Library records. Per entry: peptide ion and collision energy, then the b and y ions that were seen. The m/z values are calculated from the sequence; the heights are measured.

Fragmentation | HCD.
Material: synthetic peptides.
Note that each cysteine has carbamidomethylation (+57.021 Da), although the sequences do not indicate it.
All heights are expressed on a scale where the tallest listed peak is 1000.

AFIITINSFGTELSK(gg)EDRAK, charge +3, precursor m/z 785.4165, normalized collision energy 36
1695.830   120 = y14 | 1581.787   170 = y13 | 1494.755   310 = y12 | 1347.686   810 = y11
1290.665   230 = y10 | 1189.617   300 = y9 | 1060.575   450 = y8 | 955.484   280 = y16++
947.490   650 = y7 | 904.961   170 = y15++ | 860.458   190 = y6 | 848.418   440 = y14++
791.397   210 = y13++ | 747.881   150 = y12++ | 618.321   90 = y5 | 489.278   180 = y4
374.251   290 = y3 | 332.197   470 = b3 | 219.113   1000 = b2 | 147.113   170 = y1

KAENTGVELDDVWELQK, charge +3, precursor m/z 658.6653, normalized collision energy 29
1271.611   153 = b12 | 1172.543   472 = b11 | 1145.584   153 = y9 | 1057.516   111 = b10
1032.500   528 = y8 | 942.489   56 = b9 | 917.473   472 = y7 | 829.405   847 = b8
802.446   181 = y6 | 729.349   42 = b13++ | 703.377   1000 = y5 | 700.362   542 = b7
601.294   375 = b6 | 517.298   306 = y4 | 388.255   292 = y3 | 329.182   28 = b3
301.151   28 = b6++ | 275.171   153 = y2 | 147.113   236 = y1

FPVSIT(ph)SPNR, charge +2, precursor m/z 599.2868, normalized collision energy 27
1050.498   60 = y9 | 953.445   320 = y8 | 854.377   470 = y7 | 767.345   30 = y6
654.261   60 = y5 | 544.313   30 = b5 | 525.753   1000 = y9++ | 473.247   260 = y4
431.229   90 = b4 | 427.692   20 = y7++ | 386.215   100 = y3 | 344.197   250 = b3
245.128   370 = b2 | 175.119   40 = y1

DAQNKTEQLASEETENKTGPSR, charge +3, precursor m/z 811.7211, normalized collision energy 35
1405.655   140 = y13 | 1334.618   280 = y12 | 1247.586   130 = y11 | 1124.046   30 = y20++
1118.544   260 = y10 | 1099.538   40 = b10 | 1060.017   60 = y19++ | 1028.501   60 = b9
1002.995   80 = y18++ | 989.501   420 = y9 | 938.948   140 = y17++ | 915.417   340 = b8
888.453   390 = y8 | 823.903   60 = y15++ | 787.358   210 = b7 | 759.873   130 = y14++
759.411   510 = y7 | 703.331   220 = y13++ | 667.813   210 = y12++ | 658.315   140 = b6
645.368   300 = y6 | 624.297   80 = y11++ | 593.789   20 = b11++ | 559.775   140 = y10++
557.268   90 = b5 | 550.273   40 = b10++ | 517.273   1000 = y5 | 514.754   130 = b9++
495.254   210 = y9++ | 458.212   180 = b8++ | 444.730   30 = y8++ | 429.173   150 = b4
416.225   820 = y4 | 394.183   50 = b7++ | 380.209   110 = y7++ | 359.204   180 = y3
323.188   60 = y6++ | 315.130   220 = b3 | 262.151   20 = y2 | 187.071   360 = b2
175.119   240 = y1

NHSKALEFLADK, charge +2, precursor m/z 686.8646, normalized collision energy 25
1226.616   94 = b11 | 1121.620   703 = y10 | 1111.589   141 = b10 | 1040.552   125 = b9
1034.588   281 = y9 | 927.468   78 = b8 | 906.493   344 = y8 | 835.456   141 = y7
780.400   125 = b7 | 722.372   109 = y6 | 651.357   62 = b6 | 629.843   438 = y11++
613.812   266 = b11++ | 593.329   172 = y5 | 561.314   31 = y10++ | 556.298   47 = b10++
538.273   62 = b5 | 520.780   31 = b9++ | 467.236   78 = b4 | 464.238   16 = b8++
446.261   94 = y4 | 339.141   234 = b3 | 333.177   250 = y3 | 262.140   250 = y2
252.109   1000 = b2 | 147.113   188 = y1

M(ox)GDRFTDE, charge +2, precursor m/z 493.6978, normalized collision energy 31
839.335   860 = b7 | 782.332   130 = y6 | 724.308   390 = b6 | 667.305   120 = y5
623.261   180 = b5 | 511.203   20 = y4 | 476.192   180 = b4 | 420.171   320 = b7++
364.135   80 = y3 | 362.658   70 = b6++ | 320.091   30 = b3 | 312.134   70 = b5++
263.087   760 = y2 | 205.064   70 = b2 | 148.060   1000 = y1